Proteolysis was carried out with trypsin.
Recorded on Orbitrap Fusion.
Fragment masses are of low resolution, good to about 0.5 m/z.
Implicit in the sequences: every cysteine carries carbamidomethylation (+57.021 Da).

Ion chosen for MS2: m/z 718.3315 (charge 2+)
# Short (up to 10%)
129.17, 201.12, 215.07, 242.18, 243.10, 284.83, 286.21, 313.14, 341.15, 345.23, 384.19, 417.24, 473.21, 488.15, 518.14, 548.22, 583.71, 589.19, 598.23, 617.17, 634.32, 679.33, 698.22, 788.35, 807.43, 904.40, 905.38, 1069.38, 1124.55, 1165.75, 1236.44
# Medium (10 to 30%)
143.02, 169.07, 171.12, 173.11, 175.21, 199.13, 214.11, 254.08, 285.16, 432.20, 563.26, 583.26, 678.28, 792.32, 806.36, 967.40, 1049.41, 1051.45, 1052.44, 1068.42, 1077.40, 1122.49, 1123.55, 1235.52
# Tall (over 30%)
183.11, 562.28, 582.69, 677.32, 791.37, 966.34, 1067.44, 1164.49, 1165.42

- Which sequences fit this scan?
  VTAPTCEEMLER (firm)

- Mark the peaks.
    175.21 y1
  417.24 y3
  548.22 y4
  677.32 y5
  806.36 y6
  966.34 y7
  1067.44 y8
  1164.49 y9
  582.69 y9²⁺
  1235.52 y10
  201.12 b2
  788.35 y6-H2O
  1049.41 y8-H2O
  183.11 b2-H2O
  254.08 b3-H2O
  173.11 a2
  341.15 a4
  678.28 y5 iso1
  807.43 y6 iso1
  967.40 y7 iso1
  1068.42 y8 iso1
  1165.42 y9 iso1
  1236.44 y10 iso1

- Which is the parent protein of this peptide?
  Ribulose bisphosphate carboxylase large chain (cbbL, Q10WH6), residues 243 to 254; it is shared, with other genes numbering 1.

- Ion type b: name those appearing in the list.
  b2.